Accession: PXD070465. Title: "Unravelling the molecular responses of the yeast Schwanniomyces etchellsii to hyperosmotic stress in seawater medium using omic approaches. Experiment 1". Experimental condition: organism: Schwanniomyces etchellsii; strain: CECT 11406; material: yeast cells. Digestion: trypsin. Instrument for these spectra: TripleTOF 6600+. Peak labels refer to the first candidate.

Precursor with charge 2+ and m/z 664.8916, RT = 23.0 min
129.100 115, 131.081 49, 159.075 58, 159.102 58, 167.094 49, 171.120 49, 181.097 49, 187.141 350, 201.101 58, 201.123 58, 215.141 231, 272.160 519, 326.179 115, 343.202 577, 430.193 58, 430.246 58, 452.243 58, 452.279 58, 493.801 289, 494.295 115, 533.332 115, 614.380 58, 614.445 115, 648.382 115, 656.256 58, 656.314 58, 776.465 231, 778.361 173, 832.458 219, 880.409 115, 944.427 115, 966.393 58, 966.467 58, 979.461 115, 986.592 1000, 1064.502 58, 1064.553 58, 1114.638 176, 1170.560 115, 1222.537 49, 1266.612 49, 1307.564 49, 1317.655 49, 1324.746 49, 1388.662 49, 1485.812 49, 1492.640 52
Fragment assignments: 533.332 = y5+, 776.465 = y8+, 986.592 = y10+, 493.801 = y10++, 1114.638 = y12+, 614.380 = y13++, 215.141 = b2+, 272.160 = b3+, 343.202 = b4+, 187.141 = a2+
ID: TLGAPIGSVLVSSK - 0.90
Modified residues: none
Mass error: -1.9 ppm
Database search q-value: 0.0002
Neutral mass: 1327.769 Da